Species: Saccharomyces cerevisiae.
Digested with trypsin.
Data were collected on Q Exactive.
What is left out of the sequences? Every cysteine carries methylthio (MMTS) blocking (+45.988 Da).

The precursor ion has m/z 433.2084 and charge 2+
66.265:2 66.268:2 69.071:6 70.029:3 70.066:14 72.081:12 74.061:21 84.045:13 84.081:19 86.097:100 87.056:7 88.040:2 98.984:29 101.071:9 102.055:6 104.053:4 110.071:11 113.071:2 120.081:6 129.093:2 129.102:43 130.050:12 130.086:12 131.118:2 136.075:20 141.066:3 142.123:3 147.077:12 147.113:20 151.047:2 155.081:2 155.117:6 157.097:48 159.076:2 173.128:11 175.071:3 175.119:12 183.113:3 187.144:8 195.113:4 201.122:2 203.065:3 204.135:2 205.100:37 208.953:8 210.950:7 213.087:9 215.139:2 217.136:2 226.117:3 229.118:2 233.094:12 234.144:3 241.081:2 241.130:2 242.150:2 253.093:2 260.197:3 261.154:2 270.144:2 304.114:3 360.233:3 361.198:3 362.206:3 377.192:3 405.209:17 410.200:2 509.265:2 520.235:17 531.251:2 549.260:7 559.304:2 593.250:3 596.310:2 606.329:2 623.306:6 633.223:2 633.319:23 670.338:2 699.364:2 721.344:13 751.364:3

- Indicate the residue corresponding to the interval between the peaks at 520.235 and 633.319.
  The distance between the peaks is 113.084, which fits the residue mass of leucine or isoleucine (L/I), 113.084.

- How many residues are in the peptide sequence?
  Length: 8 residues.

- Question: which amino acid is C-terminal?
  Lysine (K).

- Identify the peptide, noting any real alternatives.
  1. TMIDSGNK | 0.99

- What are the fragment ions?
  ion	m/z
a1	74.061
Imm-K-NH3	84.081
Imm-L/I	86.097
Imm-N	87.056
Imm-D	88.040
Imm-M	104.053
y1-H2O	129.102
y1-NH3	130.086
y1	147.113
a2	205.100
b2	233.094
y2	261.154
y4	405.209
y5	520.235
y6	633.319

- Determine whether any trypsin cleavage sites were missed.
  It has none.

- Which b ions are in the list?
  b2.

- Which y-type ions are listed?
  y1, y2, y4, y5 and y6.

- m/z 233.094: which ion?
  mz=233.094; ion=b2; description=the first 2 residues (TM), charge 1+